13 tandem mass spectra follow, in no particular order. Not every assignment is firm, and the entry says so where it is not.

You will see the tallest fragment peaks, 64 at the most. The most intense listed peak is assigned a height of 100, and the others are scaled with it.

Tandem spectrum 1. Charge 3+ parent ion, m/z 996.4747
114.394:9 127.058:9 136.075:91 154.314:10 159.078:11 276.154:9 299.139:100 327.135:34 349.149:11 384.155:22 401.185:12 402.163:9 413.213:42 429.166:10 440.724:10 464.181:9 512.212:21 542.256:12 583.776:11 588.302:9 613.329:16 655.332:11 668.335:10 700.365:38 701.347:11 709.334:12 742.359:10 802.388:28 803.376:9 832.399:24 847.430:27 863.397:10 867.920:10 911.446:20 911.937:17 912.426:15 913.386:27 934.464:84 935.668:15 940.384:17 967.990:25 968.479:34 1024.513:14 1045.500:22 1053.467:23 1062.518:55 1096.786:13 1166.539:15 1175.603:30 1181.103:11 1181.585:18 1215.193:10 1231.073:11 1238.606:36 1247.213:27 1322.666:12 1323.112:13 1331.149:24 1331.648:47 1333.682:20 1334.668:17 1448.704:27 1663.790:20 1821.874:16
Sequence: YYGQN[Deamidated]GQQILSASQDGTLQSFSTVHEK, 0.80 or YYGQNGQ[Deamidated]QILSASQDGTLQSFSTVHEK, 0.10 or YYGQNGQQ[Deamidated]ILSASQDGTLQSFSTVHEK, 0.10
Too few site-determining ions to place the modification firmly.
Annotated peaks (top candidate):
m/z 276.154: y2
m/z 413.213: y3
m/z 613.329: y5
m/z 700.365: y6
m/z 847.430: y7
m/z 934.464: y8
m/z 1062.518: y9
m/z 1175.603: y10
m/z 588.302: y10²⁺
m/z 1333.682: y12
m/z 1448.704: y13
m/z 1663.790: y15
m/z 832.399: y15²⁺
m/z 867.920: y16²⁺
m/z 1821.874: y17
m/z 911.446: y17²⁺
m/z 967.990: y18²⁺
m/z 1024.513: y19²⁺
m/z 1181.103: y22²⁺
m/z 1238.606: y23²⁺
m/z 1331.149: y25²⁺
m/z 327.135: b2
m/z 384.155: b3
m/z 512.212: b4
m/z 940.384: b8
m/z 1053.467: b9
m/z 1166.539: b10
m/z 1045.500: y9-NH3
m/z 299.139: a2
m/z 159.078: int. SA
m/z 349.149: int. YGQ
m/z 402.163: int. ASQD
m/z 464.181: int. YGQN[Deamidated]
m/z 136.075: imm Y
m/z 1331.648: y25²⁺ isotope

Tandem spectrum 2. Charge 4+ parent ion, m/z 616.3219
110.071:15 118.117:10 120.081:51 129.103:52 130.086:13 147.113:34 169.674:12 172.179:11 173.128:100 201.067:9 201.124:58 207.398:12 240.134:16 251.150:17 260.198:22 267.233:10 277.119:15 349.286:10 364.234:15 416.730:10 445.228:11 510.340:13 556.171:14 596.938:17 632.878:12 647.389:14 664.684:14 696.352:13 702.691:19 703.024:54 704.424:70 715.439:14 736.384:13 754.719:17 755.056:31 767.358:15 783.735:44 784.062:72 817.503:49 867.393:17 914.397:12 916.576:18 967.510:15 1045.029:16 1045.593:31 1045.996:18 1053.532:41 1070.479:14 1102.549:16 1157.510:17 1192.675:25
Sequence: ISGVN[Deamidated]GTHIC[Carbamidomethyl]MVFEVLGHHLLK, 0.95
Annotated peaks:
m/z 147.113: y1
m/z 260.198: y2
m/z 510.340: y4
m/z 647.389: y5
m/z 704.424: y6
m/z 817.503: y7
m/z 916.576: y8
m/z 1192.675: y10
m/z 967.510: y16²⁺
m/z 1053.532: y18²⁺
m/z 702.691: y18³⁺
m/z 754.719: y20³⁺
m/z 783.735: y21³⁺
m/z 201.124: b2
m/z 767.358: b8
m/z 129.103: y1-H2O
m/z 130.086: y1-NH3
m/z 1045.029: y18-NH3²⁺
m/z 240.134: b3-H2O
m/z 173.128: a2
m/z 251.150: int. HI
m/z 277.119: int. FE
m/z 364.234: int. HLL
m/z 445.228: int. LGHH
m/z 110.071: imm H
m/z 120.081: imm F
m/z 755.056: y20³⁺ isotope

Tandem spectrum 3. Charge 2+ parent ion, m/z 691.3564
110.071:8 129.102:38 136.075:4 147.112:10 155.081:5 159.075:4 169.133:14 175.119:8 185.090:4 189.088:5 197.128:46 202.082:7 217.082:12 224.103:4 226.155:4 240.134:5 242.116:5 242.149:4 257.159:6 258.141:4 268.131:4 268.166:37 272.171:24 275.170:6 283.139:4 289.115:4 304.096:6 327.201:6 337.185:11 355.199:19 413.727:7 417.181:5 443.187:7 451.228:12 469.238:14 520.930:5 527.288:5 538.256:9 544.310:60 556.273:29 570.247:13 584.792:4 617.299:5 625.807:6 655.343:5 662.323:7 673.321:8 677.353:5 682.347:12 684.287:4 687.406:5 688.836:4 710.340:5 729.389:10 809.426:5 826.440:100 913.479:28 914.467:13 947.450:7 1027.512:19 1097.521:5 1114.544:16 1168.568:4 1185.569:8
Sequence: [Delta:H(2)C(2)]-LGASNSPGQPNSVK, 0.90
Annotated peaks:
m/z 147.112: y1
m/z 544.310: y5
m/z 729.389: y7
m/z 826.440: y8
m/z 413.727: y8²⁺
m/z 913.479: y9
m/z 1027.512: y10
m/z 1114.544: y11
m/z 1185.569: y12
m/z 197.128: b2
m/z 268.166: b3
m/z 355.199: b4
m/z 469.238: b5
m/z 556.273: b6
m/z 710.340: b8
m/z 129.102: y1-H2O
m/z 527.288: y5-NH3
m/z 655.343: y6-NH3
m/z 809.426: y8-NH3
m/z 1097.521: y11-NH3
m/z 1168.568: y12-NH3
m/z 584.792: y12-NH3²⁺
m/z 337.185: b4-H2O
m/z 451.228: b5-H2O
m/z 538.256: b6-H2O
m/z 169.133: a2
m/z 327.201: a4
m/z 682.347: parent-H2O²⁺
m/z 155.081: int. PG
m/z 159.075: int. AS
m/z 185.090: int. SP
m/z 202.082: int. SN
m/z 224.103: int. SPG-H2O
m/z 242.116: int. SPG
m/z 283.139: int. PGQ
m/z 289.115: int. SNS

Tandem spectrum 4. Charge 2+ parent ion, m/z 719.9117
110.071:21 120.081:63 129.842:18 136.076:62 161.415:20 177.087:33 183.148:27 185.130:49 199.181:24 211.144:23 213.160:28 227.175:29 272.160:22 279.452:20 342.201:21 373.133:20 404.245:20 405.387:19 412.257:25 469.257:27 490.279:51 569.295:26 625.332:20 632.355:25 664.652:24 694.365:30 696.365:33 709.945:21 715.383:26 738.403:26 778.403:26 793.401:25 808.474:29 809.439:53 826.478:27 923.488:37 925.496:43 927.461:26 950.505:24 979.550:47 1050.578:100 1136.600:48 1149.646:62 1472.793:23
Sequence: ILDPEGLALGAVIAS, 0.99
Annotated peaks:
m/z 177.087: y2
m/z 227.175: b2
m/z 342.201: b3
m/z 738.403: b7
m/z 809.439: b8
m/z 979.550: b10
m/z 1050.578: b11
m/z 1149.646: b12
m/z 272.160: y3-H2O
m/z 199.181: a2

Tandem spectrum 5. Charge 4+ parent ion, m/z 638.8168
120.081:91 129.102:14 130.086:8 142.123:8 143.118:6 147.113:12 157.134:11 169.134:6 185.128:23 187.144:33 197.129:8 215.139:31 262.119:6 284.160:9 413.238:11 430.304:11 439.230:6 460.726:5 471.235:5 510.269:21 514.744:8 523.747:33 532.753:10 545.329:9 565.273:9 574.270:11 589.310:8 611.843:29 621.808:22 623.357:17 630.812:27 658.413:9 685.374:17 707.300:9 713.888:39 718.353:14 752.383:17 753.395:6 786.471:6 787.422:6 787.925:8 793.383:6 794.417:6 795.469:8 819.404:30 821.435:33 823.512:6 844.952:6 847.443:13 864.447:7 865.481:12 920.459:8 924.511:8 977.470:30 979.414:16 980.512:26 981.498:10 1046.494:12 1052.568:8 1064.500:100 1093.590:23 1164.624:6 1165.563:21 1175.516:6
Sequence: KN[Deamidated]NFSDTGNFGFGIQEHIDLGIK, 0.50 or KNN[Deamidated]FSDTGNFGFGIQEHIDLGIK, 0.45
Too few site-determining ions to place the modification firmly.
Annotated peaks (top candidate):
m/z 147.113: y1
m/z 430.304: y4
m/z 545.329: y5
m/z 658.413: y6
m/z 795.469: y7
m/z 924.511: y8
m/z 1052.568: y9
m/z 611.843: y11²⁺
m/z 685.374: y12²⁺
m/z 713.888: y13²⁺
m/z 787.422: y14²⁺
m/z 707.300: b6
m/z 979.414: b9
m/z 129.102: y1-H2O
m/z 130.086: y1-NH3
m/z 864.447: y16-NH3²⁺
m/z 574.270: b5-H2O
m/z 262.119: int. GFG
m/z 120.081: imm F
m/z 787.925: y14²⁺ isotope

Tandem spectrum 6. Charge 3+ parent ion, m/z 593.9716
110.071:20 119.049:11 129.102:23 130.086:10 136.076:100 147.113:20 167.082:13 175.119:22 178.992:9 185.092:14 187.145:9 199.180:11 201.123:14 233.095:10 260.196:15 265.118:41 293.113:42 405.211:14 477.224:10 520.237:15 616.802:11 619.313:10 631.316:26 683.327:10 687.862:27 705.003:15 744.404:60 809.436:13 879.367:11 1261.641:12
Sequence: YELLSEENKEN[Deamidated]GIIK, 0.70 or YELLSEEN[Deamidated]KENGIIK, 0.15
Too few site-determining ions to place the modification firmly.
Annotated peaks (top candidate):
m/z 147.113: y1
m/z 260.196: y2
m/z 187.145: y3²⁺
m/z 1261.641: y11
m/z 631.316: y11²⁺
m/z 687.862: y12²⁺
m/z 744.404: y13²⁺
m/z 293.113: b2
m/z 129.102: y1-H2O
m/z 130.086: y1-NH3
m/z 265.118: a2
m/z 201.123: int. LS
m/z 136.076: imm Y

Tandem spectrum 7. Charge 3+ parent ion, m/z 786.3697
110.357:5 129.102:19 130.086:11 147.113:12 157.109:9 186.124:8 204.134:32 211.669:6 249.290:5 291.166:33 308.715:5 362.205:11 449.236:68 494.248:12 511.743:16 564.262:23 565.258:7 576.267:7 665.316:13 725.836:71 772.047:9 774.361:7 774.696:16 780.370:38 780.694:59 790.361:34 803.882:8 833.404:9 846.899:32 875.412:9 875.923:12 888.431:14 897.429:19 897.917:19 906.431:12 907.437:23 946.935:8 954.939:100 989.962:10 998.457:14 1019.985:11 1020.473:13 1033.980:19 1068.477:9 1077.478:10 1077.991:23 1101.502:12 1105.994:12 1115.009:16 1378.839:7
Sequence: RHAEQERDELADEITN[Deamidated]SASGK, 0.99
Annotated peaks:
m/z 147.113: y1
m/z 204.134: y2
m/z 291.166: y3
m/z 362.205: y4
m/z 449.236: y5
m/z 564.262: y6
m/z 665.316: y7
m/z 803.882: y15²⁺
m/z 494.248: b4
m/z 907.437: b7
m/z 511.743: b8²⁺
m/z 576.267: b9²⁺
m/z 725.836: b12²⁺
m/z 790.361: b13²⁺
m/z 846.899: b14²⁺
m/z 897.429: b15²⁺
m/z 954.939: b16²⁺
m/z 998.457: b17²⁺
m/z 1033.980: b18²⁺
m/z 1077.478: b19²⁺
m/z 1105.994: b20²⁺
m/z 129.102: y1-H2O
m/z 130.086: y1-NH3
m/z 186.124: y2-H2O
m/z 888.431: b15-H2O²⁺
m/z 1068.477: b19-H2O²⁺
m/z 780.370: parent-H2O³⁺
m/z 780.694: parent-NH3³⁺

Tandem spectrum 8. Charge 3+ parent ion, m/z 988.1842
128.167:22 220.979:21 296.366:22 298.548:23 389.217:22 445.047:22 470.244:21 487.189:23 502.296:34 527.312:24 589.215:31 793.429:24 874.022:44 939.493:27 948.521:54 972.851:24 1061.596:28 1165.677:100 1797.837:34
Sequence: IGHGGSALVFLLPMEESYIN[Deamidated]FLAINQK, 0.55
Annotated peaks:
m/z 389.217: y3
m/z 502.296: y4
m/z 948.521: y8
m/z 1061.596: y9
m/z 1797.837: y15
m/z 939.493: b10
m/z 1165.677: b12

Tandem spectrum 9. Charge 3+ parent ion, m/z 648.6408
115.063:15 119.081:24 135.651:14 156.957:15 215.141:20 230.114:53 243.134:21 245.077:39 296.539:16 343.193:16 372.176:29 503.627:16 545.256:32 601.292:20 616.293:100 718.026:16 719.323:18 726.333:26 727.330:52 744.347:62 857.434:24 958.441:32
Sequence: TQLEELEDELQAT[Dehydrated]EDAK, 0.40 or TQLEELEDELQATED[Dehydrated]AK, 0.30 or TQLEELEDELQATE[Dehydrated]DAK, 0.20
Too few site-determining ions to place the modification firmly.
Annotated peaks (top candidate):
m/z 545.256: y5
m/z 616.293: y6
m/z 744.347: y7
m/z 857.434: y8
m/z 230.114: b2
m/z 343.193: b3
m/z 601.292: b5
m/z 958.441: b8
m/z 726.333: y7-H2O
m/z 727.330: y7-NH3
m/z 243.134: int. LE
m/z 245.077: int. ED
m/z 372.176: int. LEE

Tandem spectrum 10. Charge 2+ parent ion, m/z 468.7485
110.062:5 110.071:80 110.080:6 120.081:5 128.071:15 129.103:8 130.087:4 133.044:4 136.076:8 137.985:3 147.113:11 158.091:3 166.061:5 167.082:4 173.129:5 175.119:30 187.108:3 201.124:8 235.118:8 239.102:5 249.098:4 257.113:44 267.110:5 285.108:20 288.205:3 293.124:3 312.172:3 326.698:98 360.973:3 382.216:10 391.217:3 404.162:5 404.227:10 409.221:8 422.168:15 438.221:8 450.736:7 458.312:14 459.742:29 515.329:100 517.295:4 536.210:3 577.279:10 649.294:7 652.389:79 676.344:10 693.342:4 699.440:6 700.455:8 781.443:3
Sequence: [Delta:H(2)C(2)]-EEHGGLIR, 0.80
Annotated peaks:
m/z 175.119: y1
m/z 288.205: y2
m/z 458.312: y4
m/z 515.329: y5
m/z 652.389: y6
m/z 326.698: y6²⁺
m/z 391.217: y7²⁺
m/z 285.108: b2
m/z 422.168: b3
m/z 536.210: b5
m/z 649.294: b6
m/z 158.091: y1-NH3
m/z 382.216: y7-H2O²⁺
m/z 128.071: a1
m/z 257.113: a2
m/z 459.742: parent-H2O²⁺
m/z 249.098: int. EH-H2O
m/z 267.110: int. EH
m/z 110.071: imm H

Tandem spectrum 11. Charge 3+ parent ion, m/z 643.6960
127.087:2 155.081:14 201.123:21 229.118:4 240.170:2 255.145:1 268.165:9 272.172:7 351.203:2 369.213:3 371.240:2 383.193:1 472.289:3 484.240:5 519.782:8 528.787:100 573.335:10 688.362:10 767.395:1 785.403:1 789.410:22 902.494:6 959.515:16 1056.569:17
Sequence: VTLSLFGLRGAQAERGPR isolated at M+1, 0.35 or VTLSLFGLRGAQ[Deamidated]AERGPR, 0.15
Deamidation and a 13C precursor both add about 1 Da.
Annotated peaks (top candidate):
m/z 272.172: y2
m/z 201.123: b2
m/z 255.145: y2-NH3

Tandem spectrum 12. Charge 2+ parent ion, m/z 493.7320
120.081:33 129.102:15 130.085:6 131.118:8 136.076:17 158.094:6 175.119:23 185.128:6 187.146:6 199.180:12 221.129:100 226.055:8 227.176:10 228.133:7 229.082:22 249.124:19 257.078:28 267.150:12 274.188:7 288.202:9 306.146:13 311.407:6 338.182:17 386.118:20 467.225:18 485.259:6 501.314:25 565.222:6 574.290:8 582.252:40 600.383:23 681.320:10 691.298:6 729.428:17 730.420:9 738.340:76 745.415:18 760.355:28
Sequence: TFGVN[Deamidated]EYR, 0.99
Annotated peaks:
m/z 175.119: y1
m/z 338.182: y2
m/z 467.225: y3
m/z 582.252: y4
m/z 681.320: y5
m/z 738.340: y6
m/z 249.124: b2
m/z 306.146: b3
m/z 158.094: y1-NH3
m/z 565.222: y4-NH3
m/z 221.129: a2
m/z 120.081: imm F
m/z 136.076: imm Y

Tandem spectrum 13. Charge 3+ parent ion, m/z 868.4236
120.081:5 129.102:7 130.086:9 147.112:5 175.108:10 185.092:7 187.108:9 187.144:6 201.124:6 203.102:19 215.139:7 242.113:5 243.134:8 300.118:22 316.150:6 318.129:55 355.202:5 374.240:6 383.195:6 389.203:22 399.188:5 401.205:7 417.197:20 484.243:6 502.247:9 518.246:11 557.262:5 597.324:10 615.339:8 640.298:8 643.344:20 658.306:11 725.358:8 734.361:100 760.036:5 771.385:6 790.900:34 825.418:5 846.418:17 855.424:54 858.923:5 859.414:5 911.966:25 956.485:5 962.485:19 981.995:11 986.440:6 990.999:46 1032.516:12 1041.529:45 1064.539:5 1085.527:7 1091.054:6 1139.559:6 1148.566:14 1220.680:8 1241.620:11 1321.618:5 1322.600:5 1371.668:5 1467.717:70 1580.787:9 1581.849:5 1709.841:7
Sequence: SMVDELFAEIVRQM[Oxidation]NYSSLPEK isolated at M+1, 0.35 or SMVDELFAEIVRQMNYSSLP[Oxidation]EK isolated at M+1, 0.05
Too few site-determining ions to place the modification firmly.
Annotated peaks (top candidate):
m/z 147.112: y1
m/z 187.108: y3²⁺
m/z 1467.717: y12
m/z 734.361: y12²⁺
m/z 1580.787: y13
m/z 790.900: y13²⁺
m/z 1709.841: y14
m/z 855.424: y14²⁺
m/z 1085.527: y18²⁺
m/z 129.102: y1-H2O
m/z 130.086: y1-NH3
m/z 355.202: y3-H2O
m/z 725.358: y12-H2O²⁺
m/z 846.418: y14-H2O²⁺
m/z 120.081: imm F

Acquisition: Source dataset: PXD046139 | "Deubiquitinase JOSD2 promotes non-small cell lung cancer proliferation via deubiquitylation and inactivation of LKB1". The sample originates from Homo sapiens. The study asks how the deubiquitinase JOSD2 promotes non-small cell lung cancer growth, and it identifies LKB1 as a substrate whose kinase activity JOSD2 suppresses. The digestion used trypsin. The measurements used Q Exactive Plus as the mass spectrometer and HCD for fragmentation.